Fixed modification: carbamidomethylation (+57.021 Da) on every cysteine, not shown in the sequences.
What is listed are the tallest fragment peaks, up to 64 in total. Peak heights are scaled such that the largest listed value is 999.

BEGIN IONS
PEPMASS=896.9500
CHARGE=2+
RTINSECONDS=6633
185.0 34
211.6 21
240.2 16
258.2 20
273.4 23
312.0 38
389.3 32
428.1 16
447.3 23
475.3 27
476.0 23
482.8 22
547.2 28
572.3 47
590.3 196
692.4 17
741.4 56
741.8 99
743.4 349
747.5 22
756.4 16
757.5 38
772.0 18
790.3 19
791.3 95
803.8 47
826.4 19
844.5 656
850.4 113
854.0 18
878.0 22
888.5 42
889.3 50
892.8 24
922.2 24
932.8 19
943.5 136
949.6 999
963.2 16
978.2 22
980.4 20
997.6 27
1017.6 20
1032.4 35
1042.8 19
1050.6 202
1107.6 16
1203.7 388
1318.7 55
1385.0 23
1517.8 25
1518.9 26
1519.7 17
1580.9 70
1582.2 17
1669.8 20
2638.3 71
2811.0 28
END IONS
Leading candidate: VIVYDPYVTPEQIEK
Est. probability: 0.99
Modified residues: none; Molecular formula: C84H129N17O26; Theoretical neutral mass: 1791.9295 Da; Precursor error: -24.5 ppm
Interpreted peaks:
- 389.3: y3
- 743.4: y6
- 844.5: y7
- 943.5: y8
- 1203.7: y10
- 1318.7: y11
- 741.8: y12^2+
- 1580.9: y13
- 791.3: y13^2+
- 475.3: b4
- 590.3: b5
- 850.4: b7
- 949.6: b8
- 1050.6: b9
- 1517.8: b13
- 258.2: y2-H2O
- 826.4: y7-H2O
- 572.3: b5-H2O
- 447.3: a4
- 1518.9: b13 13C

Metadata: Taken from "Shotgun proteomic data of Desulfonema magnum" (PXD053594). The sample under study is from Desulfonema magnum str. Montpellier. Recorded for this sample: material: cells; medium: succinate; extract: whole-cell lysate, in-solution tryptic digest (shotgun). Peptides were generated by digestion with trypsin. Acquisition was done on Bruker Daltonics amaZon series. Fragment m/z values are accurate only to about 0.5.